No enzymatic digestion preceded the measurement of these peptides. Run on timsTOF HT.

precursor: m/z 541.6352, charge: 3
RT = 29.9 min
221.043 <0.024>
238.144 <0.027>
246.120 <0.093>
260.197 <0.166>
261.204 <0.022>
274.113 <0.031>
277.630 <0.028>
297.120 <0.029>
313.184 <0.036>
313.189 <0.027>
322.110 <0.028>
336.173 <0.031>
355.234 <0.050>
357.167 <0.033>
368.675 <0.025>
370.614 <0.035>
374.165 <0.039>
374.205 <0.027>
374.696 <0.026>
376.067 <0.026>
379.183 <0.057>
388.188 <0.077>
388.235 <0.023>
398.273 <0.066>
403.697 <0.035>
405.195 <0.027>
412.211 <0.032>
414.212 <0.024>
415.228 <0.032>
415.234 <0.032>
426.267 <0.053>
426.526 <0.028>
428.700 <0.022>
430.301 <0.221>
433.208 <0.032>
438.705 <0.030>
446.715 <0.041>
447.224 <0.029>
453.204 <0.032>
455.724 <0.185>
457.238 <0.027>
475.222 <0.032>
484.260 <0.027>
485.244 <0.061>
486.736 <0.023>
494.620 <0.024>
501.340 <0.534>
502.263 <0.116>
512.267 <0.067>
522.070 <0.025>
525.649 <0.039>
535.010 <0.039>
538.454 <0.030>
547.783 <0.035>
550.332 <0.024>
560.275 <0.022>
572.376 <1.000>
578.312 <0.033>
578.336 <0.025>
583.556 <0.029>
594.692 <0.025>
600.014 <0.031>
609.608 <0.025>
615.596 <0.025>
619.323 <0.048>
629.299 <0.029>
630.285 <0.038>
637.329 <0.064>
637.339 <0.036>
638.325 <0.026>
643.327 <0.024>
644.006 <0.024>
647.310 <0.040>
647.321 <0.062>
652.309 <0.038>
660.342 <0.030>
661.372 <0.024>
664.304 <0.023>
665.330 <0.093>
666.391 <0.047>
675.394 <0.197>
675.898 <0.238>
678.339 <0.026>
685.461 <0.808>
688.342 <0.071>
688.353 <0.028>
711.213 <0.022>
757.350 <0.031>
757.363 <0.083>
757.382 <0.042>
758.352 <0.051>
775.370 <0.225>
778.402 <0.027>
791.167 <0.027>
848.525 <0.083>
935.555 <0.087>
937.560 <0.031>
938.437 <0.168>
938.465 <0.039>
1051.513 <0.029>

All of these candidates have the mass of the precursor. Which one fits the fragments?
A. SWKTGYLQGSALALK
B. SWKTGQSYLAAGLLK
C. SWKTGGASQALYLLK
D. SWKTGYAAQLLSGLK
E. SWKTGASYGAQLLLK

B fits best.

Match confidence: near certain, 99%
Peak identities: y6+ = 572.376, y7+ = 685.461, y5+ = 501.340, y13++ iso1 = 675.898, b7+ = 775.370, y4+ = 430.301, y13++ = 675.394, b8+ = 938.437, y2+ = 260.197, a2+ = 246.120, y9+ = 935.555, b7-H2O+ = 757.363, y8+ = 848.525, b7++ = 388.188, b6+ = 688.342, b7-H2O++ = 379.183, b7-NH3+ = 758.352, internal-AGLL = 355.234, y13-H2O++ = 666.391, internal-TGQS = 374.165, internal-KTGQ = 415.228, a6+ = 660.342, b9+ = 1051.513, internal-LAAG = 313.189